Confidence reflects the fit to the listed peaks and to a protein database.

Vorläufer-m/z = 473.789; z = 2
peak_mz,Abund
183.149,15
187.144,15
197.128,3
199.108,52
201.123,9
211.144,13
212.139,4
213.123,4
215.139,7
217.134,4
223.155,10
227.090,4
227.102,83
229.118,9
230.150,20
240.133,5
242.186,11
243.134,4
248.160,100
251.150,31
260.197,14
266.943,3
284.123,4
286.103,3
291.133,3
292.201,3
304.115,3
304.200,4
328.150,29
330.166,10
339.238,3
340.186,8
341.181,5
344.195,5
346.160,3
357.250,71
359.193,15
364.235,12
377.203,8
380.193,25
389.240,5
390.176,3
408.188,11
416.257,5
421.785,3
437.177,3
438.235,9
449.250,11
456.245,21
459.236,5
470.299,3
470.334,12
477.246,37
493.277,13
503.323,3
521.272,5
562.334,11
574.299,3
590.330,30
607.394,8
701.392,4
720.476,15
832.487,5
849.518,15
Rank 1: PEIHIPLK
Estimated confidence: 99%
Mods: none; Chemical formula: C45H75N11O11; Theoretical neutral mass: 945.5648 Da; Explained intensity: 61%; Backbone bonds with an ion: 6 of 7; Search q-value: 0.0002
Annotation:
- 227.102: b2
- 357.250: y3
- 199.108: a2
- 477.246: b4
- 251.150: int(IH)
- 590.330: b5
- 380.193: int(EIH)
- 183.149: int(IP-CO)
- 720.476: y6
- 849.518: y7
- 260.197: y2
- 211.144: int(IP)
- 493.277: int(EIHI)
- 364.235: int(IHI)
- 470.334: y4
- 449.250: a4
- 562.334: a5
- 242.186: y2-H2O
- 223.155: int(IH-CO)
- 607.394: y5
- 340.186: b3
- 215.139: int(EI-CO)
- 344.195: b6 2+
- 416.257: y7-H2O 2+
- 459.236: b4-H2O
- 832.487: y7-NH3
- 243.134: int(EI)
- 304.200: y5 2+
- 339.238: y3-H2O

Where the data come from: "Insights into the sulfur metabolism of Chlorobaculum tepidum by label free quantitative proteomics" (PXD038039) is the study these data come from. Sample from Chlorobaculum tepidum TLS. Sample details: material: whole cell lysate; time: 40 hours post incubation. The protein sample was treated with trypsin for digestion. Fragmentation technique: HCD.